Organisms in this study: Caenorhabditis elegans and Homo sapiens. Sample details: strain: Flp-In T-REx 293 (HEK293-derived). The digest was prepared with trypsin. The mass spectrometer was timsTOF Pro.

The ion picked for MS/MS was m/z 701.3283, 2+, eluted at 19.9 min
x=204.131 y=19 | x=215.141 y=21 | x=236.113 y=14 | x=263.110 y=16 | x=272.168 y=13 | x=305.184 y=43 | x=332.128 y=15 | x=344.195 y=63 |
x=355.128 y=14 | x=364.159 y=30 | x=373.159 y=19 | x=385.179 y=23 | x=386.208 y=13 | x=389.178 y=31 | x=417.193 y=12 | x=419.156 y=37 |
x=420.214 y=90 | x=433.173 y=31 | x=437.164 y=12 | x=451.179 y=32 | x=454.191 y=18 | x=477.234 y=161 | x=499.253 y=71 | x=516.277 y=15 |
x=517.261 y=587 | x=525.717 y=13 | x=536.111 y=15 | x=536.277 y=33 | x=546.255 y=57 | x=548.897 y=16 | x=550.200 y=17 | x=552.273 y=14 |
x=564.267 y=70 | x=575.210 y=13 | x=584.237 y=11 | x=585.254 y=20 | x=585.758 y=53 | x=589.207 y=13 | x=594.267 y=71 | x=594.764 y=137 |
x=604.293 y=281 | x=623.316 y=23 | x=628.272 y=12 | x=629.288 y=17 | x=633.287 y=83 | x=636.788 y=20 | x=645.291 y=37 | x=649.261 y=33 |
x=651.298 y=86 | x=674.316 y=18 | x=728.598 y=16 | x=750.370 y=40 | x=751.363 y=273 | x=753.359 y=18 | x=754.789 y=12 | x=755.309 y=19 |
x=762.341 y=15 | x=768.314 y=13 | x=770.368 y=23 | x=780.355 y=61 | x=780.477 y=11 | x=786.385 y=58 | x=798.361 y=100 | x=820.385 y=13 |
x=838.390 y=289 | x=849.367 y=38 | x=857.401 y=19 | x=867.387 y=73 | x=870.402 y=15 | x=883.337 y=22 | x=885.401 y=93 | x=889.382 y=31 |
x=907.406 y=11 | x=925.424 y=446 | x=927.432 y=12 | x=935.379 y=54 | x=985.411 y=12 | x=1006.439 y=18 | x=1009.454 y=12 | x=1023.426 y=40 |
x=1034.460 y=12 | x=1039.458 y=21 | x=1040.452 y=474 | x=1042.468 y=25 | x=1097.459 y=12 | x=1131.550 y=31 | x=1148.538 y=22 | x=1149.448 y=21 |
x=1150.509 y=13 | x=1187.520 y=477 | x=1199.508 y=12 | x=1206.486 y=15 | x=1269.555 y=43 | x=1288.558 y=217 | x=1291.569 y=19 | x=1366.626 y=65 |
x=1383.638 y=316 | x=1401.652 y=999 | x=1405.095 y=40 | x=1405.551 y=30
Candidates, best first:
1) FSELSSSQTSNSK (confidence 90%)
Mods: none | Molecular formula: C57H92N16O25 | Calculated mass: 1400.6420 Da | Mass error: +0.1 ppm | Matched intensity: 35% | Observed mass: 1400.642 Da | Residues the ladder does not order: F1-L4, S7-K13
Ion assignments:
- 751.363: y_7
- 838.390: y_8
- 925.424: y_9
- 477.234: b_4
- 564.267: b_5
- 651.298: b_6
- 820.385: y_8-H2O
- 907.406: y_9-H2O
- 546.255: b_5-H2O
- 633.287: b_6-H2O
- 849.367: b_8-NH3
- 1150.509: b_11-H2O
- 1401.652: precursor